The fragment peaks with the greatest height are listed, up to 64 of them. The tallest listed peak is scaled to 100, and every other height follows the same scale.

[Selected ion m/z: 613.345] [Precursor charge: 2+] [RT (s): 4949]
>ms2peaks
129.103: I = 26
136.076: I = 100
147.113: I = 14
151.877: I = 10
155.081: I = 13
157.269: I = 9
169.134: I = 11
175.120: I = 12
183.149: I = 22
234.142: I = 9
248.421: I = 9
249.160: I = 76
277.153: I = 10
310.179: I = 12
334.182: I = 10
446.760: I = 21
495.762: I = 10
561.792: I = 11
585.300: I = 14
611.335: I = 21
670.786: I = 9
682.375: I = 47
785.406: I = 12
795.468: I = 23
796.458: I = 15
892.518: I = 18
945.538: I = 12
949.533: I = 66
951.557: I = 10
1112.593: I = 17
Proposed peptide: IYGPIASTIYK
Confidence: 0.99
Intensity explained: 75% | Bonds covered: 8 of 10 | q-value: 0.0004 | Protein: Mast cell carboxypeptidase A (Cpa3, P15089) | Location: 347-357 | Measured neutral mass: 1224.675 Da | Cleavage: one end was not made by the enzyme | Order not fixed by the main ion series: S7-I9
Fragment annotation:
147.113 y1
310.179 y2
611.335 y5
682.375 y6
795.468 y7
892.518 y8
446.760 y8++
949.533 y9
1112.593 y10
277.153 b2
334.182 b3
129.103 y1-H2O
785.406 b8-H2O
249.160 a2
155.081 int(GP)
136.076 Imm-Y

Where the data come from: Sample species: Mus musculus. The proteins underwent trypsin digestion. Acquired on Orbitrap Exploris 480 with HCD.